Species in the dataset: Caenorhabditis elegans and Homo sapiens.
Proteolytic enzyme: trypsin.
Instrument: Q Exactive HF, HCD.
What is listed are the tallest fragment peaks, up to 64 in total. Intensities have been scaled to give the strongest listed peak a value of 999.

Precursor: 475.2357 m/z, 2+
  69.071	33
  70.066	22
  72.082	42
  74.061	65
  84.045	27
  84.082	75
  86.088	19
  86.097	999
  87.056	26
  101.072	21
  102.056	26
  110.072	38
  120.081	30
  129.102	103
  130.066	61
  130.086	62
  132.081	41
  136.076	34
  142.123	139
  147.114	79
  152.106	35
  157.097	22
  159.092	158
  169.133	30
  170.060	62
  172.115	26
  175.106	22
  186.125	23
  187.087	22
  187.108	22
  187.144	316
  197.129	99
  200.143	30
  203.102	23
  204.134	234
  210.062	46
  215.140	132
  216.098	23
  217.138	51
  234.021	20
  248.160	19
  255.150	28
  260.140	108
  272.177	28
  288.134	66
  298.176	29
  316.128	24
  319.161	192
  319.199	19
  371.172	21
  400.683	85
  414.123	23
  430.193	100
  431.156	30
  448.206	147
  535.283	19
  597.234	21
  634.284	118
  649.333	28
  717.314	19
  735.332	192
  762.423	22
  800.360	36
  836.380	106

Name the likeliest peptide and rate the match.
  ITTWEN(deam)GK, probability 99%

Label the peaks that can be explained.
86.097: imm. L/I, 187.144: a2, 204.134: y2, 319.161: y3, 735.332: y6, 159.092: imm. W, 448.206: y4, 215.140: b2, 634.284: y5, 260.140: internal TW-28, 836.380: y7, 129.102: y1-18, 430.193: y4-18, 197.129: b2-18, 147.114: y1, 84.082: imm. K-17, 288.134: internal TW, 74.061: imm. T, 130.086: y1-17, 431.156: internal WEN(deam), 298.176: b3-18, 84.045: imm. E-18, 102.056: imm. E, 316.128: internal WE, 186.125: y2-18, 203.102: internal TT, 187.108: y2-17, 175.106: internal TT-28, 717.314: y6-18

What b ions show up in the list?
b2.